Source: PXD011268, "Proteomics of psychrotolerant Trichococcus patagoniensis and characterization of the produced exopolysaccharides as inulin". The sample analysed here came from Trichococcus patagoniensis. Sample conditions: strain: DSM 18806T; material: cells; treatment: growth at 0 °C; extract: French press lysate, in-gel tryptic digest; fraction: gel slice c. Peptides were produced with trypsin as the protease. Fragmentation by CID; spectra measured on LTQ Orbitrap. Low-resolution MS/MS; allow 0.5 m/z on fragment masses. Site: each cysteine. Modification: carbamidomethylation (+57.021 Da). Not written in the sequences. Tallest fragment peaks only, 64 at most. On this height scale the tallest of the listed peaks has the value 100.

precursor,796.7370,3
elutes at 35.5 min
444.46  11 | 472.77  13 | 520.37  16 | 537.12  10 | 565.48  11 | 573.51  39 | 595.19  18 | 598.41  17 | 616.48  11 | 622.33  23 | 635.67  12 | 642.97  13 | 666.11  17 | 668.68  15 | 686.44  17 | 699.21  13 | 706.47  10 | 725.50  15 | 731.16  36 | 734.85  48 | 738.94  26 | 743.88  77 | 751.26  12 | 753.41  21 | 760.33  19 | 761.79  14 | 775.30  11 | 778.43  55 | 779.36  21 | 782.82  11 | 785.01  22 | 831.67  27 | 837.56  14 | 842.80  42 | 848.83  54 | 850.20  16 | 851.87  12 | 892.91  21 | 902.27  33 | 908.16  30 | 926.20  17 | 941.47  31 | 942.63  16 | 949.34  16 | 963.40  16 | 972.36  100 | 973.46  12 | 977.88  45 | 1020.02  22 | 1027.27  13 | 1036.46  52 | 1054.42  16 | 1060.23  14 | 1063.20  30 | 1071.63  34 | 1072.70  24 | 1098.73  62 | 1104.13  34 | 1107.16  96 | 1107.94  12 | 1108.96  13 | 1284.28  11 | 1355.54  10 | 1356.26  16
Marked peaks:
y6: 686.44
y12^2: 642.97
y16^2: 850.20
b10: 1104.13
b16^2: 851.87
b17^2: 908.16
b18^2: 972.36
b19^2: 1036.46
b20^2: 1071.63
b21^2: 1107.16
b15-H2O^2: 778.43
b16-H2O^2: 842.80
b18-H2O^2: 963.40
b14-H2O^2 or y14-H2O^2: 734.85
y14^2 or b14^2: 743.88
y8 or b8: 902.27
Peptide: DKESQTVNAMPATISELQQAAR
Assignment confidence: secure
Molecular formula: C98H166N30O37S | Share of listed intensity explained: 42% | Organism: Trichococcus patagoniensis | Order taken from the database: D1-T6, V7-M10, P11-E16